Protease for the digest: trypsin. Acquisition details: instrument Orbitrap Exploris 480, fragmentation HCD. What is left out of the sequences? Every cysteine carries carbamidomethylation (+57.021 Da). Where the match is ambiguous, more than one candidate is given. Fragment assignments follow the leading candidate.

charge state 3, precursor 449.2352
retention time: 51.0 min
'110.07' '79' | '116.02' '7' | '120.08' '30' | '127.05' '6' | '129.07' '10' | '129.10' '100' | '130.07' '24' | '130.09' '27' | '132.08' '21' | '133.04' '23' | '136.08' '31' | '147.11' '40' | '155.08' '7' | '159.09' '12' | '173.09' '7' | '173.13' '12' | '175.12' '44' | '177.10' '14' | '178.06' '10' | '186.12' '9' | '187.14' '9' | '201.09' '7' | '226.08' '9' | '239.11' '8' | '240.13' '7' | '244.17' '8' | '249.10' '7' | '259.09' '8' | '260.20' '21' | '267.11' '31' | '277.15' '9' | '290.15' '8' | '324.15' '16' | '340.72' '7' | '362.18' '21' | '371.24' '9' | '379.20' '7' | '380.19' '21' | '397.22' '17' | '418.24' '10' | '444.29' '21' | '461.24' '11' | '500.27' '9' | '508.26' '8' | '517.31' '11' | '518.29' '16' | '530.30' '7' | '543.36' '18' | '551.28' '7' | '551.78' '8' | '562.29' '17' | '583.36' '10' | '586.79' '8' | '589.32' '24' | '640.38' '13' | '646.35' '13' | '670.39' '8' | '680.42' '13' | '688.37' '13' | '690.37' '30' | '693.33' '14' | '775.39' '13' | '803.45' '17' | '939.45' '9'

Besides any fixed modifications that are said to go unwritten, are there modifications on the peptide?
None to report.

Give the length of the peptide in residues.
12 amino acid residues.

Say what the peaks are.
{"y1": 147.11, "y2": 260.20, "y4": 518.29, "y5": 589.32, "y6": 690.37, "y7": 803.45, "b7++": 379.20, "y1-H2O": 129.10, "y1-NH3": 130.09, "y4-H2O": 500.27, "b2-NH3": 226.08, "b9-H2O": 939.45}

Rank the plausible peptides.
  NQDGKITAEELK [99%]
Apparently also in the isolation window: HELQANCYEEVKDR, charge 4, m/z 448.46; its peaks: y1 175.12, b2 267.11, y2 290.15, b3 380.19, y3 418.24, b4 508.26, y4 517.31, y5 646.35, b6 693.33, y6 775.39